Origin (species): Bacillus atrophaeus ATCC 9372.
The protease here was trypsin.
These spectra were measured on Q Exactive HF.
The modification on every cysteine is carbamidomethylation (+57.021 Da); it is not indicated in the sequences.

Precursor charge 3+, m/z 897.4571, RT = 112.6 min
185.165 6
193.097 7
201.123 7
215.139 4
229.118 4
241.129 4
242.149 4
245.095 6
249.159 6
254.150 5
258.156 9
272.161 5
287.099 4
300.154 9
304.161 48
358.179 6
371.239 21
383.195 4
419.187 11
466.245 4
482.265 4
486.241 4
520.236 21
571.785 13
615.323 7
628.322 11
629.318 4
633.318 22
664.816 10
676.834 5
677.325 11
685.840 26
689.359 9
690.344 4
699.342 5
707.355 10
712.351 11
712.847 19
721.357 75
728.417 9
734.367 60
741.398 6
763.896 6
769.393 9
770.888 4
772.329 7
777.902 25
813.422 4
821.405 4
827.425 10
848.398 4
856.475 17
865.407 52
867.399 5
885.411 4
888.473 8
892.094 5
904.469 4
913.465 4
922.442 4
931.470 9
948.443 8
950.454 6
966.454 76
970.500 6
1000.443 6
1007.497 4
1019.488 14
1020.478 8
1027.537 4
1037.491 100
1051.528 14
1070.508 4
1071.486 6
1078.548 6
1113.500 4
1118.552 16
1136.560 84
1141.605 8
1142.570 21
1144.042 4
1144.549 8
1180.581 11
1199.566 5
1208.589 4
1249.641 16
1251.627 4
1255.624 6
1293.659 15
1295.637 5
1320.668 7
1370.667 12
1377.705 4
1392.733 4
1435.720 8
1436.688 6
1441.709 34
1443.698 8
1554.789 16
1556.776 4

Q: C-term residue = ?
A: Arginine [R].

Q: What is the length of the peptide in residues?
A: Its length is 24 residues.

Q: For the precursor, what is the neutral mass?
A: 2689.349 Da, which is the difference m/z − 1.00728 multiplied by 3.

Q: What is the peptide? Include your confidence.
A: {"TRIPM(+15.99)LQNGDIDAIVATMTITDER": "high, 99%"}

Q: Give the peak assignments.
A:
201.123 internal DI-CO
215.139 internal TI
229.118 internal DI
241.129 b2-NH3
242.149 internal LQ
245.095 internal PM(+15.99)
254.150 internal VAT-H2O
258.156 b2
272.161 internal VAT
287.099 internal NGD
304.161 y2
358.179 internal IPM(+15.99)
371.239 b3
419.187 y3
520.236 y4
571.785 b10 2+
615.323 b5
628.322 b11 2+
633.318 y5
676.834 b12-H2O 2+
677.325 b12-NH3 2+
685.840 b12 2+
712.351 b13-H2O 2+
712.847 b13-NH3 2+
721.357 b13 2+
728.417 b6
734.367 y6
769.393 b14-NH3 2+
777.902 b14 2+
827.425 b15 2+
856.475 b7
865.407 y7
904.469 b17-H2O 2+
913.465 b17 2+
948.443 y8-H2O
966.454 y8
970.500 b8
1019.488 y9-H2O
1027.537 b9
1037.491 y9
1118.552 y10-H2O
1136.560 y10
1142.570 b10
1208.589 y22-NH3 2+
1249.641 y11
1320.668 y12
1370.667 b12
1377.705 b13-CH4SO
1435.720 y13
1441.709 b13
1554.789 b14
Apparently also in the isolation window: EGLTVLEYFISTHGAR (2+, m/z 896.96): b3 300.154, y7 741.398, y8 888.473, y9 1051.528, y11 1293.659, y12 1392.733